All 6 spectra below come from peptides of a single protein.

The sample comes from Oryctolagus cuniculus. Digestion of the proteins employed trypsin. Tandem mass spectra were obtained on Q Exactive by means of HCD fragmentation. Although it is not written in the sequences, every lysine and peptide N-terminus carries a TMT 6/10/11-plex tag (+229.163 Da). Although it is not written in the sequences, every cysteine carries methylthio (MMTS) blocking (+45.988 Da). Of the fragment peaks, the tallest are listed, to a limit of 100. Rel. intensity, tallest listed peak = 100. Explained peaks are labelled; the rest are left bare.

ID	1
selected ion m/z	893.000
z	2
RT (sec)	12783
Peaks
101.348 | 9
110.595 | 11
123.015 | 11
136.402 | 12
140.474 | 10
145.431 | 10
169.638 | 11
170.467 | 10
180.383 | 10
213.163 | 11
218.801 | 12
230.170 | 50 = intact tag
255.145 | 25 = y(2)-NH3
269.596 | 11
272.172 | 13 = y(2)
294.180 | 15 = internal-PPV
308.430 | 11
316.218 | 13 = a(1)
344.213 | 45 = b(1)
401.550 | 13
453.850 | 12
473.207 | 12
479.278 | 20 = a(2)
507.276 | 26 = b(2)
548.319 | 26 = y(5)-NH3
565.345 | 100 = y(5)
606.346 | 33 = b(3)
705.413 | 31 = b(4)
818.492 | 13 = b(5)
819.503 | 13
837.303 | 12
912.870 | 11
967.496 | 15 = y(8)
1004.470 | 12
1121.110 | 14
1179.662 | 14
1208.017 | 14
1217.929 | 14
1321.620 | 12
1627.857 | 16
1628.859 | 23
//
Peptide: NYVVLSWEPPVPR (very strong, 99%)

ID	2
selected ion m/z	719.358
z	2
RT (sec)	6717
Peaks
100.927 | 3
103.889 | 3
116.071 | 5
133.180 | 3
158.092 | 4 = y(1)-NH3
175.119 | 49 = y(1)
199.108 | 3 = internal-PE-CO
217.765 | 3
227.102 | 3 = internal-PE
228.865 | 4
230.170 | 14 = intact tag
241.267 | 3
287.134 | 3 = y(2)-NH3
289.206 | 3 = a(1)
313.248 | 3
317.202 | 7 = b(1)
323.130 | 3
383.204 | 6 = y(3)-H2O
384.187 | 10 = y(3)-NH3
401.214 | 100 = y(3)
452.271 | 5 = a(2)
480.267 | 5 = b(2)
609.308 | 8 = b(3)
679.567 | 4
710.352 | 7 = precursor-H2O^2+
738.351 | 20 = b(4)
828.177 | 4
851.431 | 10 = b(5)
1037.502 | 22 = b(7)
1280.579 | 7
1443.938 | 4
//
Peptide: SYEEIADPER (very strong, 99%)

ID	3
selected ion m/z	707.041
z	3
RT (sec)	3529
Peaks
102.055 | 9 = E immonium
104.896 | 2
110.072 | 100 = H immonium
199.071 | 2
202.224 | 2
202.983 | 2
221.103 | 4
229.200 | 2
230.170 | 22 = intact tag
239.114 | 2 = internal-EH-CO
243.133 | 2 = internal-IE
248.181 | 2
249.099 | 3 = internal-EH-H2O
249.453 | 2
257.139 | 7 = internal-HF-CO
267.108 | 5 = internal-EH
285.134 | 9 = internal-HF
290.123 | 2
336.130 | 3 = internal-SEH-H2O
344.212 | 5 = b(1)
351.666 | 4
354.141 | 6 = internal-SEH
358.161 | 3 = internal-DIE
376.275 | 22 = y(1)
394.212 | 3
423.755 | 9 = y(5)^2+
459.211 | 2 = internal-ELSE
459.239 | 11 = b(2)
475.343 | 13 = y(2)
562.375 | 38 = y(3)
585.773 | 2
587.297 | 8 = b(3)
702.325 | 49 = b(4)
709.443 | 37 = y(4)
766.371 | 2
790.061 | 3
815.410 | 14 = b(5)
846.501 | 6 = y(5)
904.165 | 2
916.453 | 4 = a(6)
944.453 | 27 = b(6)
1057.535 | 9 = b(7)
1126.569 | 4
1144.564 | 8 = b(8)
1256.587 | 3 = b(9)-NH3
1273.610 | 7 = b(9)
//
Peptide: NDQDIELSEHFSVK (very strong, 99%)

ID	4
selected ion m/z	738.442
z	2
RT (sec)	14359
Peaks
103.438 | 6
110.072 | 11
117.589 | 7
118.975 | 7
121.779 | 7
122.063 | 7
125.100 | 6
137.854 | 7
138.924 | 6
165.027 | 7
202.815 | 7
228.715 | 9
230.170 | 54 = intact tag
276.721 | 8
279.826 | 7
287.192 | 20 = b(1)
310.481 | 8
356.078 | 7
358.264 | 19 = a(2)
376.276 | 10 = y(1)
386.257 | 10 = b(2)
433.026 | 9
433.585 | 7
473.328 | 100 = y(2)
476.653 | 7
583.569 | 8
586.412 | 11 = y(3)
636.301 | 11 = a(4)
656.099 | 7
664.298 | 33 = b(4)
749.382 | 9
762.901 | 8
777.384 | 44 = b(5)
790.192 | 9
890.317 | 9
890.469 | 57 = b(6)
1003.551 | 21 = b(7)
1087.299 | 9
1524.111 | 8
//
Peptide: GVCELLIPK (very strong, 99%)

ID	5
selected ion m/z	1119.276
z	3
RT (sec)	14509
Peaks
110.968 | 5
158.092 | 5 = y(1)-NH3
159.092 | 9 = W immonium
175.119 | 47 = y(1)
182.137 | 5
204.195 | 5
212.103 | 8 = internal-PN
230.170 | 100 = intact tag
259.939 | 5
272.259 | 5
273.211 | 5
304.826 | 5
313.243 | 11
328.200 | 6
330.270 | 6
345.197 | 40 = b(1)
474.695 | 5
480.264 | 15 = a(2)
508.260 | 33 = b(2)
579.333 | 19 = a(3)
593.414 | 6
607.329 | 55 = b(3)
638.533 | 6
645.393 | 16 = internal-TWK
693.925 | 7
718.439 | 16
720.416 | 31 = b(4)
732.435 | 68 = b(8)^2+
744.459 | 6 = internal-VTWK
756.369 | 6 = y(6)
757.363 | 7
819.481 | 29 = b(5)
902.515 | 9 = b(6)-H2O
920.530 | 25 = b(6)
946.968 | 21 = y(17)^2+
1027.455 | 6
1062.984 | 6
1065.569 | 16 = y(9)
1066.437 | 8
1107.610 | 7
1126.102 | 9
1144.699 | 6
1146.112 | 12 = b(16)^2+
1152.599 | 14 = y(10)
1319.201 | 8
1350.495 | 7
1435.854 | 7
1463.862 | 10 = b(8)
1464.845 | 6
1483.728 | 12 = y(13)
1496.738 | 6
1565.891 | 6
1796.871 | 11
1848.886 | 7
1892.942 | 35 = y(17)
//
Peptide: DYVIVTWKPPNTTTESPVIGYFVDR (very strong, 99%)

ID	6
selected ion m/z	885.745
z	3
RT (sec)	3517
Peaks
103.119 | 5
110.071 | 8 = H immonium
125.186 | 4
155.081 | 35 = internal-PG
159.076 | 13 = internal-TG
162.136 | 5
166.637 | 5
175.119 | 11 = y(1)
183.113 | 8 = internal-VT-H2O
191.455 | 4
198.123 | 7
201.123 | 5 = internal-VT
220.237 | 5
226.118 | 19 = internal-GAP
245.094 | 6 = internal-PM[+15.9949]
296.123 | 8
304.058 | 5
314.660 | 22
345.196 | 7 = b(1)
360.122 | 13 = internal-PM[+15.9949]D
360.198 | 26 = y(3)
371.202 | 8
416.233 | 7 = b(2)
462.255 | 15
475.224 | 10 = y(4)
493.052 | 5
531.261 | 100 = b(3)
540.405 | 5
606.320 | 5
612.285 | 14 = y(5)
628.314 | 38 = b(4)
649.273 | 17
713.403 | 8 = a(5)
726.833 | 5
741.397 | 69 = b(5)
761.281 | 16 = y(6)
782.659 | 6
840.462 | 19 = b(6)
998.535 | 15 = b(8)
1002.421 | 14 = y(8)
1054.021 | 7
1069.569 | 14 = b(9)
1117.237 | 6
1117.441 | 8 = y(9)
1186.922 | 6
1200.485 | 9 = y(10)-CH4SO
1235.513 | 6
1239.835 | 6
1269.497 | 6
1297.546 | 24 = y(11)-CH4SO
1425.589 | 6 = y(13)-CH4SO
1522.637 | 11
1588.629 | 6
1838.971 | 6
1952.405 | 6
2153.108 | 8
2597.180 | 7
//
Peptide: DADPLVTGAPGAPM[+15.9949]DLQCHDANR (very strong, 98%)

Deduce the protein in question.
Myomesin 2 (MYOM2, G1T4T6).

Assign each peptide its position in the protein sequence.
DADPLVTGAPGAPMDLQCHDANR (324-346), DYVIVTWKPPNTTTESPVIGYFVDR (347-371), NYVVLSWEPPVPR (475-487), SYEEIADPER (896-905), GVCELLIPK (1131-1139), NDQDIELSEHFSVK (1331-1344).

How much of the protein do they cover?
Residue count: 94 covered of 1415 total (7%).